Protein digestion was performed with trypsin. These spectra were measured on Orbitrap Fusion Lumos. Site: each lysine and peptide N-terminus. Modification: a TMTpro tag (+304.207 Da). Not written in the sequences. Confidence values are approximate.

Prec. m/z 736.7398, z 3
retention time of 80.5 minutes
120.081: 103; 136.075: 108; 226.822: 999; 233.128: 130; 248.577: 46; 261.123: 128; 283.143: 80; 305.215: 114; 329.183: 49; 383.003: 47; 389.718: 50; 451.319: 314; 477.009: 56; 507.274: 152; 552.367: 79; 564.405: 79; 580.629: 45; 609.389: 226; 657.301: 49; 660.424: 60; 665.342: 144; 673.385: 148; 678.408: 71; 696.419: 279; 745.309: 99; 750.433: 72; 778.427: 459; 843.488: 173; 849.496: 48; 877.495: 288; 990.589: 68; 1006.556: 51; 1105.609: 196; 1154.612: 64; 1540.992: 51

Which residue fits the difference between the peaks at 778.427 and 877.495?
The interval measures 99.068 and matches valine (V), residue mass 99.068.

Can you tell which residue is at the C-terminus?
It is lysine (K).

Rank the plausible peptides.
SN(deam)TGLVIDPYFSGTK, probability 98%

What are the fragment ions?
b5 (778.43); y1 (451.32); b6 (877.50); y4 (696.42); y3 (609.39); b8 (1105.61); y5 (843.49); b2 (507.27); b4 (665.34); internal PY-CO (233.13); internal PY (261.12); whole tag (305.22); imm. Y (136.08); imm. F (120.08); y2 (552.37); a5 (750.43); y4-H2O (678.41); y6 (1006.56); a6 (849.50)

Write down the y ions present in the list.
y1, y2, y3, y4, y5 and y6.

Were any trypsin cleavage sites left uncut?
None were missed.

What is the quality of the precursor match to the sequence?
The computed m/z is 736.7396; the error is therefore +0.2 ppm.